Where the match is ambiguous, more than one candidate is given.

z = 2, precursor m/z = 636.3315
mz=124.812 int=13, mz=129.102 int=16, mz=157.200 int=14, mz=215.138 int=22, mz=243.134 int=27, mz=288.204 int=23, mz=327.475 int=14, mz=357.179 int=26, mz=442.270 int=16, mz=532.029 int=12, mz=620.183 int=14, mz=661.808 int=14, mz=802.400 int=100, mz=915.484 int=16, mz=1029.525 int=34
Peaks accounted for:
| m/z | ion |
|---|---|
| 215.138 | a2 |
| 243.134 | b2 |
| 288.204 | y2 |
| 357.179 | b3 |
| 802.400 | y7 |
| 915.484 | y8 |
| 1029.525 | y9 |
First choice: IENIGNVEDLR (0.90)
Molecular formula: C53H90N16O20
Explained intensity: 69%
Bonds covered: 4 of 10
Protein match: SigB/SigF/SigG family RNA polymerase sigma factor (CPZ25_016955, A0A4P9CE13)
Position in protein: 187-197
Taxon: Eubacterium maltosivorans
Observed mass: 1270.648 Da
Residues whose order the peaks leave open: I1-E2, G5-D9, L10-R11

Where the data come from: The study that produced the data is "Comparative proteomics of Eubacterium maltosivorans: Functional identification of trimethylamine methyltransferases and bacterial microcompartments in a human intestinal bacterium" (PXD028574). The sample was taken from Eubacterium maltosivorans. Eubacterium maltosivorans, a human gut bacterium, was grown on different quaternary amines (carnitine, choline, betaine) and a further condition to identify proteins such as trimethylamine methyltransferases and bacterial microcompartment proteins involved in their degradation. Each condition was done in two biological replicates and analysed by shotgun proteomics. Enzymatic digestion was performed using trypsin. Instrument = Orbitrap Exploris 480; fragmentation = HCD.